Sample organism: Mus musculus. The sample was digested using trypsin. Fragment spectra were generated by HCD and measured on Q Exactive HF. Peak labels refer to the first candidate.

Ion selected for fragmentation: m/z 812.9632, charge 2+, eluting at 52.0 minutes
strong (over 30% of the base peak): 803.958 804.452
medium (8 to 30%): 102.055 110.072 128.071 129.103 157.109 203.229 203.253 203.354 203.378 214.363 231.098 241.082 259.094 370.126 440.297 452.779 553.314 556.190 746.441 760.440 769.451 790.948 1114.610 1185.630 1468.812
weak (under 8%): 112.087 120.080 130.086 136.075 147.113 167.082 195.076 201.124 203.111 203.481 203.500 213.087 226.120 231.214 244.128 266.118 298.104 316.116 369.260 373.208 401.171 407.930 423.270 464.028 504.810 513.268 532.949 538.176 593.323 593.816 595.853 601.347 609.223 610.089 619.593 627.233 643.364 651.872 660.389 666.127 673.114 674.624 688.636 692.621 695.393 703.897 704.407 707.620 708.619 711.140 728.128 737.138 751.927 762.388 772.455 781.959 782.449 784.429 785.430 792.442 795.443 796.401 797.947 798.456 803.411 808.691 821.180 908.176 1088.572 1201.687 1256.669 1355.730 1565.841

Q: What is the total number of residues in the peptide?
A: The peptide is 16 residues long.

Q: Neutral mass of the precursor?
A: 1623.912 Da, i.e. (m/z − 1.00728) × 2.

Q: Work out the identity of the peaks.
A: 112.087 -> imm R-NH3, 201.124 -> y2-H2O, 369.260 -> b3, 423.270 -> b4-NH3, 440.297 -> b4, 452.779 -> b9 2+, 553.314 -> b11 2+, 593.323 -> y12 2+, 601.347 -> b12-NH3 2+, 651.872 -> b13-NH3 2+, 660.389 -> b13 2+, 695.393 -> b14-NH3 2+, 703.897 -> b14 2+, 751.927 -> b15-NH3 2+, 760.440 -> b15 2+, 803.958 -> p-H2O 2+, 804.452 -> p-NH3 2+, 1088.572 -> y11, 1185.630 -> y12, 1201.687 -> b12-NH3, 1256.669 -> y13, 1355.730 -> y14, 1468.812 -> y15

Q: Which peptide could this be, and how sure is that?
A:
- RIVAPPGGRSNITSLS | confident, 99%